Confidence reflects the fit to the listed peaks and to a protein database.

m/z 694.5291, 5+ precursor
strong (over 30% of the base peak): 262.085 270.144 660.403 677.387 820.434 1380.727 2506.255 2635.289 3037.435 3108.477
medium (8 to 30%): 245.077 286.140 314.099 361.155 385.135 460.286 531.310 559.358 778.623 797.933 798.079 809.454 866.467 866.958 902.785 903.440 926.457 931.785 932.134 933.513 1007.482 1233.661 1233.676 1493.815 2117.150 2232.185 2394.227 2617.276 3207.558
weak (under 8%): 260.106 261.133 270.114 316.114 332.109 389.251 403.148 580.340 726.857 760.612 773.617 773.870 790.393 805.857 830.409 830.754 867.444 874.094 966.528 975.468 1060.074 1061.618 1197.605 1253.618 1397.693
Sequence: TC[+57.0215]VADESAENC[+57.0215]DK[+57.0215]SLHTLFGDKLC[+57.0215]TVATLR
How sure: weak, 60%
Also possible: TC[+57.0215]VADESAENC[+57.0215]D[+57.0215]KSLHTLFGDKLC[+57.0215]TVATLR, very weak, 20%
The fragments leave the site open.
Ions assigned (best match): 245.077 -> int. DE, 260.106 -> int. C[+57.0215]V, 262.085 -> b_2+, 286.140 -> int. VAD, 314.099 -> int. DES-H2O, 316.114 -> int. ADE, 332.109 -> int. DES, 361.155 -> b_3+, 389.251 -> y_3+, 403.148 -> int. ADES, 460.286 -> y_4+, 531.310 -> y_9++, 559.358 -> y_5+, 660.403 -> y_6+, 797.933 -> y_14++, 798.079 -> y_20+++, 820.434 -> y_7+, 866.467 -> y_15++, 902.785 -> y_23+++, 931.785 -> y_24+++, 933.513 -> y_8+, 966.528 -> y_17++, 1061.618 -> y_9+, 1233.661 -> y_11+, 1253.618 -> y_21++, 1380.727 -> y_12+, 1493.815 -> y_13+, 2117.150 -> y_18+, 2232.185 -> y_19+, 2506.255 -> y_21+, 2617.276 -> y_22-H2O+, 2635.289 -> y_22+, 3037.435 -> y_26+, 3108.477 -> y_27+, 3207.558 -> y_28+

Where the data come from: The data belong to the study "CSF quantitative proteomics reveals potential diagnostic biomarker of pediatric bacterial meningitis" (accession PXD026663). Sample from Homo sapiens. Experimental condition: material: cerebrospinal fluid. Proteins were subjected to digestion with trypsin. Instrument of acquisition: Q Exactive. The peak lists were processed by MaxQuant, which moves fragments of known charge to their 1+ m/z.